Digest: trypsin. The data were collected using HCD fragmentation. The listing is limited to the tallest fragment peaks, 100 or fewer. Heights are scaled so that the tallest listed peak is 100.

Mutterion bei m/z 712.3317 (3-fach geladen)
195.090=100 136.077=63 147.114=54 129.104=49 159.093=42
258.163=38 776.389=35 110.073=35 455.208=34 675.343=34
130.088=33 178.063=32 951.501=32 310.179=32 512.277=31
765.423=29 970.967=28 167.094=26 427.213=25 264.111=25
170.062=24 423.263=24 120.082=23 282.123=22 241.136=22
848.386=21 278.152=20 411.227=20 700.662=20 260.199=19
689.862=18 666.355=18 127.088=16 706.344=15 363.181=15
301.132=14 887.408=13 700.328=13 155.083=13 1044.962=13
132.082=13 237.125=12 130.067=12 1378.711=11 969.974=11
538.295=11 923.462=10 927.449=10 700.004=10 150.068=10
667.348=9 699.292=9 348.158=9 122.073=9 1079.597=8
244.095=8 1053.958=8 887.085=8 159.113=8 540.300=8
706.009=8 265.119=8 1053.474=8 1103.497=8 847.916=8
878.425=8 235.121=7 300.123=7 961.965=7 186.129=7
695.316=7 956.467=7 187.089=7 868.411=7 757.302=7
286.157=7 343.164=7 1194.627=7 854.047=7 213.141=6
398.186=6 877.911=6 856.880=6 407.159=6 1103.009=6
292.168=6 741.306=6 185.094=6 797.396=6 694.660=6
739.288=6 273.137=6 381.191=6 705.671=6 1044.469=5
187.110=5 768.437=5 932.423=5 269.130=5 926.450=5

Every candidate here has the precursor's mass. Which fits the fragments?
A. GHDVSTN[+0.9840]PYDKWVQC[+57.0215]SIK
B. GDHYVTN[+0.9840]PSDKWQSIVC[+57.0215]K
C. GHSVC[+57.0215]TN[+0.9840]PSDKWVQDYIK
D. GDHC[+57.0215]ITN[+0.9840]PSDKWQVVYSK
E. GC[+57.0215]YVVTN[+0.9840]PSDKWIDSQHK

C, that is, GHSVC[+57.0215]TN[+0.9840]PSDKWVQDYIK. Match counts for b and y ions: 4 for A, 1 for B, 20 for C, 1 for D and 1 for E.

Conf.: 90%
Fragment matches: 147.11: y1; 260.20: y2; 423.26: y3; 538.30: y4; 666.36: y5; 765.42: y6; 951.50: y7; 1079.60: y8; 540.30: y8^2; 1194.63: y9; 1378.71: y11; 689.86: y11^2; 877.91: y14^2; 927.45: y15^2; 970.97: y16^2; 195.09: b2; 282.12: b3; 381.19: b4; 757.30: b7; 856.88: b15^2; 129.10: y1-H2O; 130.09: y1-NH3; 961.97: y16-H2O^2; 264.11: b3-H2O; 363.18: b4-H2O; 739.29: b7-H2O; 167.09: a2; 706.34: p-H2O^3; 159.11: int. SV-CO; 185.09: int. PS; 187.11: int. SV; 244.10: int. QD; 258.16: int. WV-CO; 286.16: int. WV; 300.12: int. N[+0.9840]PS; 343.16: int. VQD; 407.16: int. QDY; 110.07: imm. H; 136.08: imm. Y; 159.09: imm. W